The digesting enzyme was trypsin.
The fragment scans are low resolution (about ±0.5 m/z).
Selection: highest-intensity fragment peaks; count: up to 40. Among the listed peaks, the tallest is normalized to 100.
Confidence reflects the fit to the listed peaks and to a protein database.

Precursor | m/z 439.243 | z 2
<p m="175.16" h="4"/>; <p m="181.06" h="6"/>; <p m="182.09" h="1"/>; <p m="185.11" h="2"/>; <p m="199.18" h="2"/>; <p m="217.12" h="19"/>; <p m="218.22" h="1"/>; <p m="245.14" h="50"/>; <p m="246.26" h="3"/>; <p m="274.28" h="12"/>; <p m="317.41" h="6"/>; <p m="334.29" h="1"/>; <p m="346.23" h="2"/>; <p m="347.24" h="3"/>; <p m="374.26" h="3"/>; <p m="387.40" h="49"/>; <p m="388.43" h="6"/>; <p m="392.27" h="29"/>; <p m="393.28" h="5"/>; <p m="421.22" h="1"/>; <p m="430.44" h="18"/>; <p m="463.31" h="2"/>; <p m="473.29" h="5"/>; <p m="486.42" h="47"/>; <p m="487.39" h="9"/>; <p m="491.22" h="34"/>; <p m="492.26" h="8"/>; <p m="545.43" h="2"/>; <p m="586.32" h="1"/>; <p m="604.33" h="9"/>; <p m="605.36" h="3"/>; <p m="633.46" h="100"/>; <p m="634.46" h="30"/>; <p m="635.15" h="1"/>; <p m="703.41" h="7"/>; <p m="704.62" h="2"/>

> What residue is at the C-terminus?
The residue is arginine (R).

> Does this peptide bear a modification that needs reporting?
No, there is none to report.

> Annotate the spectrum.
y1: 175.16
y2: 274.28
y3: 387.40
y4: 486.42
y5: 633.46
y5++: 317.41
b2: 245.14
b3: 392.27
b4: 491.22
b5: 604.33
b6: 703.41
b3-H2O: 374.26
b4-H2O: 473.29
b5-H2O: 586.32
a2: 217.12
a4: 463.31
precursor-H2O++: 430.44
y3 M+1: 388.43
b3 M+1: 393.28
y4 M+1: 487.39
b4 M+1: 492.26
b5 M+1: 605.36
y5 M+1: 634.46

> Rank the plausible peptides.
1. DEFVIVR, very high